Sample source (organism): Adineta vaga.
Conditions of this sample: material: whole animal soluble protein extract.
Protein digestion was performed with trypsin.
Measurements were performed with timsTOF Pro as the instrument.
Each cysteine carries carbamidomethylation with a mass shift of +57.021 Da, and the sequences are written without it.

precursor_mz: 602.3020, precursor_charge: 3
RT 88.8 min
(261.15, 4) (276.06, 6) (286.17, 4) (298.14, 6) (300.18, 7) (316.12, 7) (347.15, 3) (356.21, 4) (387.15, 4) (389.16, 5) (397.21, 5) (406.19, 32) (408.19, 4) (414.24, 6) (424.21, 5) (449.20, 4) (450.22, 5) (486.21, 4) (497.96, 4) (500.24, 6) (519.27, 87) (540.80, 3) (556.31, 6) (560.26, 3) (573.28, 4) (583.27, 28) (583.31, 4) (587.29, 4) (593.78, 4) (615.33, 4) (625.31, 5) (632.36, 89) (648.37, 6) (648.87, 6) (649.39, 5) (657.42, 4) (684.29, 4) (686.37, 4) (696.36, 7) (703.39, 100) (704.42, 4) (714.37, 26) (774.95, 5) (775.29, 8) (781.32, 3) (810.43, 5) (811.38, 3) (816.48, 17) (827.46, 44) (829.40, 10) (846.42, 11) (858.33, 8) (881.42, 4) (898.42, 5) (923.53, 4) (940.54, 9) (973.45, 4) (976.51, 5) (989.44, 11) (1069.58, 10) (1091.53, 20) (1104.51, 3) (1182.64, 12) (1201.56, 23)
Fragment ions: y3 at 406.19, y4 at 519.27, y5 at 632.36, y6 at 703.39, y7 at 816.48, y8 at 976.51, y9 at 1091.53, b3 at 286.17, b7 at 714.37, b8 at 829.40, b9 at 989.44, y3-NH3 at 389.16, y5-NH3 at 615.33, y6-NH3 at 686.37, b6-H2O at 583.27, b7-H2O at 696.36, b8-H2O at 811.38, internal-DC at 276.06, internal-ADE at 316.12, internal-ADEA at 387.15
Best hit: TLADEAIDCLAILCAR
ID confidence: 0.99
Molecular formula: C75H129N21O26S2 | Calculated monoisotopic mass: 1803.8859 Da | Mass error: -1.0 ppm | Share of listed intensity explained: 62% | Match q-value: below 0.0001 | Measured neutral mass: 1803.884 Da